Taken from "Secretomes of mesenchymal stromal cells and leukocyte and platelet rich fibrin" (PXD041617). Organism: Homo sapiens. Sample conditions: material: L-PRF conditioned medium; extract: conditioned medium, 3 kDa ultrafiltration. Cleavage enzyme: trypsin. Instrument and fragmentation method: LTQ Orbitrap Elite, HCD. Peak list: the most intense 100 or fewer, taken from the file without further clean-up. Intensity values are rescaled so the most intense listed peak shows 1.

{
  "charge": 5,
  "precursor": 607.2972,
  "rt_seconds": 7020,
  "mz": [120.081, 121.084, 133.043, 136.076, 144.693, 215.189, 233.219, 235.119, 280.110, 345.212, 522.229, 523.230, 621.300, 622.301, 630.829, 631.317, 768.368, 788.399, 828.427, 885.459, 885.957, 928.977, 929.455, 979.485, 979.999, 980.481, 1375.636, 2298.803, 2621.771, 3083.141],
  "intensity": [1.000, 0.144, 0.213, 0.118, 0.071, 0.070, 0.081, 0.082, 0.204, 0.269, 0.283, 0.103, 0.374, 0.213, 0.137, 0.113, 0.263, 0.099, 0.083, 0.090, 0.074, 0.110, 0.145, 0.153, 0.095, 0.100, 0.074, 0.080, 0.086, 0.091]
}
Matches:
  SRYDVFC(cam)FTSNFNGRFYYLIHPTK 0.90
PTMs: carbamidomethylation on C7; Theoretical neutral mass: 3031.4439 Da; Precursor mass error: +1.9 ppm; Share of listed intensity explained: 71%; Cleavages seen: 8 of 23; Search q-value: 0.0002; Protein: Hyaluronan and proteoglycan link protein 1 (HAPLN1, P10915); Organism: Homo sapiens; Neutral mass: 3031.450 Da
Ions assigned: immonium F (120.08), immonium F isotope (121.08), immonium C(cam) (133.04), immonium Y (136.08), int(HP) (235.12), y3 (345.21), b4 (522.23), b4 isotope (523.23), b5 (621.30), b5 isotope (622.30), b6 (768.37), y13++ (828.43), y14++ (885.46), y14++ isotope (885.96), y15++ (928.98), y16++ (979.49)